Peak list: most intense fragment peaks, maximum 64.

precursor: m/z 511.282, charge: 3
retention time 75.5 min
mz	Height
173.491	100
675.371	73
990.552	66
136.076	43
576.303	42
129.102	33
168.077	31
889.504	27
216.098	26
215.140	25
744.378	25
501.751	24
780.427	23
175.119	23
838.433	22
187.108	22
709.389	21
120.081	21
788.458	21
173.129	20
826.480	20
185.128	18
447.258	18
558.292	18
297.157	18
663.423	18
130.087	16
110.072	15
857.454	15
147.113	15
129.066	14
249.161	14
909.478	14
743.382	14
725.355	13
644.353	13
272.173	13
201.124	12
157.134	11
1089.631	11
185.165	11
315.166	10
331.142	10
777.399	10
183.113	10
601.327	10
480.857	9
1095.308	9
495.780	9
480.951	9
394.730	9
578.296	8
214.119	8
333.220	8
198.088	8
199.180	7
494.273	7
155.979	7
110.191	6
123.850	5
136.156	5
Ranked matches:
1) AGVNTVTTLVENK(cm)K [0.75]
Measured neutral mass: 1530.824 Da
Peak labels: {"y5": 675.371, "y8": 990.552, "y4": 576.303, "y1-H2O": 129.102, "y7": 889.504, "y6": 788.458, "y3": 447.258, "y4-H2O": 558.292, "int VNT-H2O": 297.157, "y1-NH3": 130.087, "y1": 147.113, "b2": 129.066, "y11-NH3++": 644.353, "y9": 1089.631, "int VNT": 315.166, "y8++": 495.780, "y6++": 394.730, "y2": 333.220}

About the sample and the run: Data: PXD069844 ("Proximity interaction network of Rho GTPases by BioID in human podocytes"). Source species: Homo sapiens. The sample: material: immortalized podocytes, streptavidin pulldown; treatment: BioID bait Rac1; genotype: nucleotide-free mutant. The enzyme used for digestion was trypsin. The mass spectrometer was Orbitrap Fusion.